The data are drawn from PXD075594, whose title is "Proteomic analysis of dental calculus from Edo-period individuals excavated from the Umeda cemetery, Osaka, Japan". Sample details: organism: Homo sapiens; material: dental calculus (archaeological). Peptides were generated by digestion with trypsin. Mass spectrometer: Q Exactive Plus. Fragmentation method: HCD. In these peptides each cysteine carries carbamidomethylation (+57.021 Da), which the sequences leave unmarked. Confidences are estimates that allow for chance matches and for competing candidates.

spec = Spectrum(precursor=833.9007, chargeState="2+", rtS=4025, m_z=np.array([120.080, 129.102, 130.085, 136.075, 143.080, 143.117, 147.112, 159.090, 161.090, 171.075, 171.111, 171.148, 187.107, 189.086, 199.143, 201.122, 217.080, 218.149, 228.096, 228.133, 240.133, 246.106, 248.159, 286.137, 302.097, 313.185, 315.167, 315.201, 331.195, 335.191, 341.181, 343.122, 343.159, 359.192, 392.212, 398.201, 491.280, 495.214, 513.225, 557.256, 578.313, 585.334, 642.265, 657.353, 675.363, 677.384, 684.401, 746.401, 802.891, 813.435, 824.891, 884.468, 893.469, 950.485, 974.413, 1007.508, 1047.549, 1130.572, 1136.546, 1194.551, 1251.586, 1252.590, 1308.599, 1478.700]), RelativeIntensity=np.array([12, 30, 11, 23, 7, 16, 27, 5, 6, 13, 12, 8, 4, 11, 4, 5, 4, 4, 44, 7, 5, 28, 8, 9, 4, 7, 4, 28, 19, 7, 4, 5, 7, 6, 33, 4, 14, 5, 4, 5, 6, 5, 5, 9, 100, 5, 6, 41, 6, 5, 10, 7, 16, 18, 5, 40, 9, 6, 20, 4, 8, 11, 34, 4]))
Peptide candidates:
1) STGLGDEGGFAPSVGSTK	confident, 99%
Formula: C70H111N19O28; Theoretical neutral mass: 1665.7846 Da; Error: +1.4 ppm; Matched intensity: 80%; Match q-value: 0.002; Neutral mass: 1665.787 Da; Termini: one end was not made by the enzyme; Order not fixed by the main ion series: S1-T2
Assignments: 120.080 is F immonium, 129.102 is y1-H2O, 130.085 is y1-NH3, 143.117 is int(GL-CO), 147.112 is y1, 161.090 is a2, 171.075 is b2-H2O, 171.111 is int(GL), 187.107 is int(SV), 189.086 is b2, 228.096 is b3-H2O, 228.133 is int(GLG), 246.106 is b3, 248.159 is y2, 286.137 is int(LGD), 302.097 is int(GDE), 331.195 is a4, 335.191 is y3, 341.181 is b4-H2O, 343.159 is int(GLGD), 359.192 is b4, 392.212 is y4, 398.201 is b5-H2O, 491.280 is y5, 513.225 is b6-H2O, 578.313 is y6, 642.265 is b7-H2O, 657.353 is y7-H2O, 675.363 is y7, 746.401 is y8, 824.891 is prec-H2O++, 893.469 is y9, 950.485 is y10, 974.413 is b11-H2O, 1007.508 is y11, 1136.546 is y12, 1251.586 is y13, 1252.590 is y13 iso1, 1308.599 is y14, 1478.700 is y16